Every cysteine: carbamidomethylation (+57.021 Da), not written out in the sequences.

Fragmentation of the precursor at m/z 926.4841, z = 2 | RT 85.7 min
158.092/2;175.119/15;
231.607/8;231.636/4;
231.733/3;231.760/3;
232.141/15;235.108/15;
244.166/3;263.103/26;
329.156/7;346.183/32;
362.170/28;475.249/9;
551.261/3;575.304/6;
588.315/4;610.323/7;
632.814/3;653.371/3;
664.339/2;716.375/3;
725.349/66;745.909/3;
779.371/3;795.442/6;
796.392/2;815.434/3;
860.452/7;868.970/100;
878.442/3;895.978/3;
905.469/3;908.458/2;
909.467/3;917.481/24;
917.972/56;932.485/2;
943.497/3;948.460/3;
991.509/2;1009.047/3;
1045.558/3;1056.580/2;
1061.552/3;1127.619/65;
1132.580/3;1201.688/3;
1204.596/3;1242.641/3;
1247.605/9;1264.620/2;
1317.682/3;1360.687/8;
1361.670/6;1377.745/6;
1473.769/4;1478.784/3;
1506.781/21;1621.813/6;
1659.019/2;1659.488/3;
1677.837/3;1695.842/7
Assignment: DFVLLDAIQVQLENGR plus a sodium ion in place of a proton (+21.982 Da), site not determined
Conf.: 90%
Lower-ranked matches: none found
From protein: Fat-body protein 1 (Fbp1, Q04691)
Peak assignments:
y1 +R: 175.119
y2 +G: 232.141
y3 +N: 346.183
y5 +LE: 588.315
y6 +Q: 716.375
y7 +V: 815.434
y8 +Q: 943.497
y9 +I: 1056.580
y10 +A: 1127.619
y11 +D(+21.98): 1264.620
y11^2+: 632.814
y13^2+ +LL: 745.909
y14^2+ +V: 795.442
y15^2+ +F: 868.970
b2 +DF: 263.103
b3 +V: 362.170
b4 +L: 475.249
b6 +LD(+21.98): 725.349
b7 +A: 796.392
b8 +I: 909.467
b12: 1377.745
b13 +E: 1506.781
b15 +NG: 1677.837
y1-NH3: 158.092
y3-NH3: 329.156
y13-NH3: 1473.769
y15-NH3^2+: 860.452
b11-NH3: 1247.605
b12-NH3: 1360.687
a2: 235.108
a13: 1478.784
p-H2O^2+: 917.481
p-NH3^2+: 917.972

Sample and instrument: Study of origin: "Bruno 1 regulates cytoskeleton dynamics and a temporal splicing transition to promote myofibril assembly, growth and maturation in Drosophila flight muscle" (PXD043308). Sample organism: Drosophila melanogaster. Experimental condition: material: flight muscle. The digestion used trypsin. Spectra from Q Exactive HF, fragmentation method HCD.